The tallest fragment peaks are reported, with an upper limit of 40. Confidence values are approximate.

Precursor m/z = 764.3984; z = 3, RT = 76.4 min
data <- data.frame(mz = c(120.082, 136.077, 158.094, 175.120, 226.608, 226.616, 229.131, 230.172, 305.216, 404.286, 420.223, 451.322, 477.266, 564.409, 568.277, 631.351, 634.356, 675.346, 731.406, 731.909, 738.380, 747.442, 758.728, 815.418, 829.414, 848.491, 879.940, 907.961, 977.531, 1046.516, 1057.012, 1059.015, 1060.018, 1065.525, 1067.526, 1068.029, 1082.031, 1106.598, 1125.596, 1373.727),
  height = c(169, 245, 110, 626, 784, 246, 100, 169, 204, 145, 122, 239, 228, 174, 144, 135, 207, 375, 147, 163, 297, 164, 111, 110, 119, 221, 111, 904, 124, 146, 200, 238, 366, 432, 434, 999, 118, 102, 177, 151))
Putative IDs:
* (+304.21)-GDFNYERQETLTISSAR (near certain)
Modifications: a TMTpro tag on the N-terminus
Calculated monoisotopic mass: 2290.1514 Da
Intensity explained: 41%
Bond coverage: 10 of 16
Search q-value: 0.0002
From protein: Mast/stem cell growth factor receptor Kit (Kit, P05532)
Location: 268-284
Protein's organism: Mus musculus
What each peak is: 907.961 y15^2; 175.120 y1; 738.380 b4; 136.077 immonium Y; 477.266 b2; 848.491 y8; 634.356 y6; 305.216 tag ion; 120.082 immonium F; 747.442 y7; 631.351 y11^2; 977.531 y9; 420.223 y4; 829.414 b11^2; 879.940 b12^2; 758.728 precursor-NH3^3; 158.094 y1-NH3; 229.131 y2-NH3

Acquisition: Origin (species): Mus musculus. Sample details: run type: fraction series; material: neocortex; fraction: basic pH fraction 54. The digest was prepared with trypsin. Instrument and fragmentation method: Orbitrap Exploris 480, HCD.